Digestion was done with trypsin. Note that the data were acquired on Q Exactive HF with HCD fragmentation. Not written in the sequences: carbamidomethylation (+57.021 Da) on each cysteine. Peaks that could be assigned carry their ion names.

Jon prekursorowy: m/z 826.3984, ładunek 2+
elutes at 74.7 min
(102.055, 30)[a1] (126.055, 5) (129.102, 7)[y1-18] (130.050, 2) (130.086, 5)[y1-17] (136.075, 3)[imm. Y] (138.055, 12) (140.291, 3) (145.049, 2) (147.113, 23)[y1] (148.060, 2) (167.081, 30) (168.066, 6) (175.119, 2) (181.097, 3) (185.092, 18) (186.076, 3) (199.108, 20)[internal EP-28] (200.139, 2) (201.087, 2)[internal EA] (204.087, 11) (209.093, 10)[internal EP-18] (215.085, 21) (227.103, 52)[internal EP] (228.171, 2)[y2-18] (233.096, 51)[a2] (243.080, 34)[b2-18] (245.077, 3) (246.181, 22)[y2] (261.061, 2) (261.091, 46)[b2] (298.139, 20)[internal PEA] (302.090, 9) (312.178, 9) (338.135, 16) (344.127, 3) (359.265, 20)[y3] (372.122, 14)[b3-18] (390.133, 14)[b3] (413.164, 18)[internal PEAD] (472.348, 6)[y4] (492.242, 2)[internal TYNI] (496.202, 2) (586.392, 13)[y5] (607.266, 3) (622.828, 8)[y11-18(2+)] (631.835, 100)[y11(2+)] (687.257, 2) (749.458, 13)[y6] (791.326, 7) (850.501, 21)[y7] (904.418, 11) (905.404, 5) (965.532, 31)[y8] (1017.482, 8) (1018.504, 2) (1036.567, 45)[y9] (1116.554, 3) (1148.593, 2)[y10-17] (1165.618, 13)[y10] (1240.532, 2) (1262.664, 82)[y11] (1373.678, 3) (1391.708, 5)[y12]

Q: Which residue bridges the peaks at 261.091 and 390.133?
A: The match is glutamate (E): gap 129.042, residue mass 129.043.

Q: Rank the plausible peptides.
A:
1) EMEPEADTYNIIVK, 0.99

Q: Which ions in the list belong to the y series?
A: y1, y2, y3, y4, y5, y6, y7, y8, y9, y10, y11 and y12.

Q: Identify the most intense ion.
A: The ion observed at m/z 631.835 is y11(2+). It represents the last 11 residues (PEADTYNIIVK), charge 2+.

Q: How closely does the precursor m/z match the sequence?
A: We calculate m/z 826.3978, so the error is +0.7 ppm.

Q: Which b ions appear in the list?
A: b2 and b3.